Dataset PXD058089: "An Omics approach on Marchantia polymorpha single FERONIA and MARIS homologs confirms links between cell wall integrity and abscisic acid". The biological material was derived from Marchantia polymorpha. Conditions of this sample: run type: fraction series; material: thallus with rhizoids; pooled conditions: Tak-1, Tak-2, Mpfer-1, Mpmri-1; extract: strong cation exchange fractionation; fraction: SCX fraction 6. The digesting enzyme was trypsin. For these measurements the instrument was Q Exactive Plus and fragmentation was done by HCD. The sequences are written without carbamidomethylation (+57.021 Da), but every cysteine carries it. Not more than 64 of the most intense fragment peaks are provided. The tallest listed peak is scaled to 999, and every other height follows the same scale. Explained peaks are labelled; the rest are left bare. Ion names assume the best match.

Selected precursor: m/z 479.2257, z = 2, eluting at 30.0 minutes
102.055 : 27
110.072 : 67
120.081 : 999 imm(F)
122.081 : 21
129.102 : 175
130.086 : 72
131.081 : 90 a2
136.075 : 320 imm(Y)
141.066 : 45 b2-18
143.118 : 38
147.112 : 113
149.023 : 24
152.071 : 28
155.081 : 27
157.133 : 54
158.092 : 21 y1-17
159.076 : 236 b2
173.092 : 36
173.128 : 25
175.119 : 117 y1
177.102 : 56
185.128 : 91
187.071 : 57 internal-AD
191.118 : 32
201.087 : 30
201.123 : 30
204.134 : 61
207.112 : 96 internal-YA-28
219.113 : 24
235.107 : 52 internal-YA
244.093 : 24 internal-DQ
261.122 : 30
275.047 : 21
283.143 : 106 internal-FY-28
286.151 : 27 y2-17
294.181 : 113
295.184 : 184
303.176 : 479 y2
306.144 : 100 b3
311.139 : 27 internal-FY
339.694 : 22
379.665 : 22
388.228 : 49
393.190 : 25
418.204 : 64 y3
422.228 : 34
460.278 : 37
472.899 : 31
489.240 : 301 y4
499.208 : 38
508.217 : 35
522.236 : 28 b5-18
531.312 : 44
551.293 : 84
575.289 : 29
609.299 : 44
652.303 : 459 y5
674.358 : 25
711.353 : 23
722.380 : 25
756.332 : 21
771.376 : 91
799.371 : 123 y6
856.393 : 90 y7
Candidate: TGFYADQR (near certain)
Mods: none
Molecular formula: C42H60N12O14
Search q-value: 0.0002
Protein's organism: Marchantia polymorpha
Residues the ladder does not order: none